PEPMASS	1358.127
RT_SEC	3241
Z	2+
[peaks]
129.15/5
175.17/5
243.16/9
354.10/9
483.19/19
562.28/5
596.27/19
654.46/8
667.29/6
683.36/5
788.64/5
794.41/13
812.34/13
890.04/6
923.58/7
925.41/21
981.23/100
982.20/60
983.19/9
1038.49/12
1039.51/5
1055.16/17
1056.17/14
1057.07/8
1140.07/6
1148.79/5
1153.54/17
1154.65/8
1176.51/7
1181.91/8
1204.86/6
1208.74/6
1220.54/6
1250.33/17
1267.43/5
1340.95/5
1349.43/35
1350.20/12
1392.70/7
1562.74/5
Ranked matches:
  SEHEISEIIDGLSEQENNEKQMR, 0.99
PTMs: none; Formula: C110H179N33O45S; Intensity explained: 42%; Bond coverage: 12 of 22; From protein: Nuclear receptor corepressor 1 (Ncor1, Q60974)
Assignments: 175.17 y1 | 562.28 y4 | 1176.51 y9 | 1562.74 y13 | 1181.91 y20 2+ | 1250.33 y21 2+ | 354.10 b3 | 483.19 b4 | 596.27 b5 | 683.36 b6 | 812.34 b7 | 925.41 b8 | 1038.49 b9 | 1153.54 b10 | 794.41 b7-H2O | 1349.43 precursor-H2O 2+ | 1039.51 b9 iso1 | 1154.65 b10 iso1

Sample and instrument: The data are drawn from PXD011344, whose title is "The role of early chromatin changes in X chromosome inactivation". The sample originates from Mus musculus. The sample: strain: TX1072 female embryonic stem cell line or derived clone; material: embryonic stem cell nuclear extract; extract: anti-FLAG immunoprecipitation, on-bead digest. For digestion, trypsin was used. These are HCD spectra acquired on Orbitrap Fusion. The fragment scans are low resolution (about ±0.5 m/z).